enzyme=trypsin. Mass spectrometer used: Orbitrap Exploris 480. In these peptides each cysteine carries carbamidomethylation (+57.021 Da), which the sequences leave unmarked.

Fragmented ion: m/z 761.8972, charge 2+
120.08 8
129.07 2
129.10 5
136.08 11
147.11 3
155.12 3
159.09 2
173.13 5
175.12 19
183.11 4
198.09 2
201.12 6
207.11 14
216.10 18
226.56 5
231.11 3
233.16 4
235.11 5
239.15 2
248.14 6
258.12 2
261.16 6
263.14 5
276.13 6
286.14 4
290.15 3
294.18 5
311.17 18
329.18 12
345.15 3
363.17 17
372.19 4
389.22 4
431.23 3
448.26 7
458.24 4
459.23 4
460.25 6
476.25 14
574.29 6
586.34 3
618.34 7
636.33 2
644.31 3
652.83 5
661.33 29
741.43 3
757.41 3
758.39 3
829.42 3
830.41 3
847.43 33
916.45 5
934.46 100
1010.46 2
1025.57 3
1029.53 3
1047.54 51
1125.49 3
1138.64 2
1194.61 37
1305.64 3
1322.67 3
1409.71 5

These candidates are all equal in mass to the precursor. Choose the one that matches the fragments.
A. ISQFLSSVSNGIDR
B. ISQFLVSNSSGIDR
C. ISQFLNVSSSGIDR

A, ISQFLSSVSNGIDR.

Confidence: 99%
Identified fragments: 120.08 = imm(F) | 173.13 = a2 | 175.12 = y1 | 183.11 = b2-H2O | 198.09 = int. SQ-H2O | 201.12 = b2 | 216.10 = int. SQ | 233.16 = int. FL-CO | 248.14 = int. QF-CO | 261.16 = int. FL | 276.13 = int. QF | 286.14 = int. GID | 290.15 = y2 | 311.17 = b3-H2O | 329.18 = b3 | 345.15 = int. SQF-H2O | 363.17 = int. SQF | 372.19 = y7-NH3++ | 389.22 = int. QFL | 448.26 = a4 | 458.24 = b4-H2O | 459.23 = b4-NH3 | 460.25 = y4 | 476.25 = b4 | 574.29 = y5 | 652.83 = y12-H2O++ | 661.33 = y6 | 829.42 = y8-H2O | 847.43 = y8 | 916.45 = y9-H2O | 934.46 = y9 | 1029.53 = y10-H2O | 1047.54 = y10 | 1194.61 = y11 | 1305.64 = y12-NH3 | 1322.67 = y12 | 1409.71 = y13